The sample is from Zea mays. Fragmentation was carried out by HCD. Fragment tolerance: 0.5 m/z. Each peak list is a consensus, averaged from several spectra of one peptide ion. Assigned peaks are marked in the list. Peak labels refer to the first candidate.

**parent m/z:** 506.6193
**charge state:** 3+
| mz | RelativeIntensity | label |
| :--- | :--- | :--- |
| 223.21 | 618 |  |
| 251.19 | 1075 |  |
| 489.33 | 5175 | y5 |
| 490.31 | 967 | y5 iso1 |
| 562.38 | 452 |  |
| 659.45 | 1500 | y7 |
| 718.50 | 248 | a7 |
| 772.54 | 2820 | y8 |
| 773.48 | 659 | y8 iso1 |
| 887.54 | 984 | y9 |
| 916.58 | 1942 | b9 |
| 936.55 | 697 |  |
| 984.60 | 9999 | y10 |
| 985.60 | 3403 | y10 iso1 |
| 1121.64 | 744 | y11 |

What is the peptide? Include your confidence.
IAVIHPDLGIGGAER (confidence 99%)

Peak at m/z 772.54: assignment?
The annotation at m/z 772.54 is y8, which stands for the last 8 residues (LGIGGAER), charge 1+.

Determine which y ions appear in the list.
y5, y7, y8, y9, y10 and y11.

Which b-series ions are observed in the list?
b9.

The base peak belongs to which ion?
m/z 984.60 is labelled y10, which refers to the last 10 residues (PDLGIGGAER), charge 1+.